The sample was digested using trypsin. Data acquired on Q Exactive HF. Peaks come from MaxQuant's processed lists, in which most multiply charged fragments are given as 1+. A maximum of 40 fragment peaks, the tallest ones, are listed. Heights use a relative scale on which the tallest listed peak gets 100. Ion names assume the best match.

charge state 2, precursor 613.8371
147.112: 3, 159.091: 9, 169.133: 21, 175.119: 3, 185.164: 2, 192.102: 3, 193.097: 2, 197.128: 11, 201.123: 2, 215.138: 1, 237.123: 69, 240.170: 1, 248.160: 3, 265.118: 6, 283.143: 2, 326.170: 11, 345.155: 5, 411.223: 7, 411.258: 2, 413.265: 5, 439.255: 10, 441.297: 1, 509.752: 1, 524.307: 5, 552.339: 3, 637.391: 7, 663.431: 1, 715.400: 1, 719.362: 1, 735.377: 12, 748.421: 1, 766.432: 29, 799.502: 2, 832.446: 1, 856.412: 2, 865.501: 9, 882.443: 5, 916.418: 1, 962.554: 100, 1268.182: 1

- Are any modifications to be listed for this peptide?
  No reportable modification.

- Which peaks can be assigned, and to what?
  147.112 [y1 +K], 248.160 [y2 +T], 411.223 [y3 +Y], 524.307 [y4 +L], 637.391 [y5 +I], 766.432 [y6 +E], 865.501 [y7 +V], 962.554 [y8 +P], 265.118 [b2 +TY], 748.421 [y6-H2O], 237.123 [a2], 169.133 [int. PV-CO], 197.128 [int. PV], 326.170 [int. PVE], 439.255 [int. PVEI], 552.339 [int. PVEIL], 715.400 [int. PVEILY]

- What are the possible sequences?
  TYPVEILYTK, 99%